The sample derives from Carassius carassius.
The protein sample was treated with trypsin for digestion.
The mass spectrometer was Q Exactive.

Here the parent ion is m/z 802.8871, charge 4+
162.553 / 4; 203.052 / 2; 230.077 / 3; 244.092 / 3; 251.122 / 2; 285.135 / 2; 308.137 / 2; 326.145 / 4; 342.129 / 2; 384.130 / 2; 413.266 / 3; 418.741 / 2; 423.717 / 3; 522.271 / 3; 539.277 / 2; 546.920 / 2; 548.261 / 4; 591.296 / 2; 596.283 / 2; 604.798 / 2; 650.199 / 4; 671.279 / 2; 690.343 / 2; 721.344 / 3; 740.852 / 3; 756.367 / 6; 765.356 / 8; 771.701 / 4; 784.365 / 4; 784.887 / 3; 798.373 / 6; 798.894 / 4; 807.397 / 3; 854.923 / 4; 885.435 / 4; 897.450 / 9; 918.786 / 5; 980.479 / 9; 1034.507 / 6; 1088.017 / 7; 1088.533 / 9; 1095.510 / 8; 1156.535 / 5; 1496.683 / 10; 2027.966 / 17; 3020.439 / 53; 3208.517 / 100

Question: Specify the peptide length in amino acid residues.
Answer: It has 27 residues.

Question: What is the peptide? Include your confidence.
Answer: TSHMDVLIHFEEGVLYEIDSKNESC[Carbamidomethyl]KK
Reliability: 0.99

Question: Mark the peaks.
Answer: 3208.52: precursor+, 3020.44: y25+, 2027.97: y17+, 1496.68: b13+, 980.48: y8+, 897.45: b8+, 765.36: y6+, 1095.51: y9+, 1088.02: y18++, 1034.51: b9+, 756.37: a7+, 798.37: b14++, 1156.54: y19++, 854.92: b15++, 784.37: b7+, 326.15: b3+, 885.44: y15++, 548.26: y9++, 798.89: y13-NH3++, 244.09: int. NE, 807.40: y13++, 522.27: y4+, 671.28: b6+, 604.80: y10++, 596.28: y10-NH3++, 591.30: b10++, 285.14: int. HF, 308.14: b3-H2O+

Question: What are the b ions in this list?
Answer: b3, b6, b7, b8, b9, b10, b13, b14 and b15.

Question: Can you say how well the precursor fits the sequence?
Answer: The m/z calculates to 802.8877, so the error is -0.7 ppm.

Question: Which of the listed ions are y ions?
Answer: y4, y6, y8, y9, y10, y13, y15, y17, y18, y19 and y25.